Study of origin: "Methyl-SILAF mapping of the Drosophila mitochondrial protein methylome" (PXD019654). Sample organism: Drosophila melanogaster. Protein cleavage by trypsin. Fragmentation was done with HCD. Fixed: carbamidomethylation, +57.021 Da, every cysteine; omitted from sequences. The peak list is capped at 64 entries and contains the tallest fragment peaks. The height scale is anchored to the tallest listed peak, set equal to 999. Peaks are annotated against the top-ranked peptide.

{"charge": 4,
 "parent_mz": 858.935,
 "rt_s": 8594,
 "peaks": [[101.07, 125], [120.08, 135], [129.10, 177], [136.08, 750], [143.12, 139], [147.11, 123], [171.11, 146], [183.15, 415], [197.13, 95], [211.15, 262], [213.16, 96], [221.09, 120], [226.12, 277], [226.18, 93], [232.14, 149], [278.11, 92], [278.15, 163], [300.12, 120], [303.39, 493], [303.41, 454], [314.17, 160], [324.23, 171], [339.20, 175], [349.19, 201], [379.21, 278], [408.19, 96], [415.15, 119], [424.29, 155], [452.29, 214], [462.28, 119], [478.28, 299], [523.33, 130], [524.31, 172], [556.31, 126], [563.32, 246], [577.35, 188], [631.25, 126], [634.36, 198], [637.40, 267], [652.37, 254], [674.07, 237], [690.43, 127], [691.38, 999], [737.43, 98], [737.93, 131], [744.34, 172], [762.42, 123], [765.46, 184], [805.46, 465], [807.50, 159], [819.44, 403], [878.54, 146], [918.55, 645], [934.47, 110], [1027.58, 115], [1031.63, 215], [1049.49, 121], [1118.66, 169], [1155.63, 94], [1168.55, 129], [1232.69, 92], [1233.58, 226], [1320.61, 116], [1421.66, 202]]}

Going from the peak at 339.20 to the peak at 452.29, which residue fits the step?
The spacing comes out at 113.09. That corresponds to leucine or isoleucine (L/I), residue mass 113.08.

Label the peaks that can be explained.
[(147.11, "y1 +K"), (278.15, "y2 +M"), (349.19, "y3 +A"), (462.28, "y4 +L"), (563.32, "y5 +T"), (634.36, "y6 +A"), (691.38, "y7 +G"), (762.42, "y8 +A"), (819.44, "y9 +G"), (934.47, "y10 +D"), (1049.49, "y11 +D"), (1233.58, "y13 +PS"), (1320.61, "y14 +S"), (1421.66, "y15 +T"), (226.12, "b3 +GAP"), (339.20, "b4 +I"), (452.29, "b5 +L"), (523.33, "b6 +A"), (652.37, "b7 +E"), (765.46, "b8 +I"), (878.54, "b9 +L"), (129.10, "y1-H2O"), (101.07, "a2"), (424.29, "a5"), (143.12, "internal-LG-CO"), (171.11, "internal-LG"), (183.15, "internal-PI-CO"), (211.15, "internal-PI"), (221.09, "internal-GY"), (278.11, "internal-GYG"), (300.12, "internal-PSD"), (314.17, "internal-LAE"), (324.23, "internal-PIL"), (415.15, "internal-PSDD"), (524.31, "internal-PILAE"), (637.40, "internal-PILAEI"), (136.08, "imm. Y")]

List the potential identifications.
GAPILAEILGYGLSGDAYHITSPSDDGAGATLAMK [99%]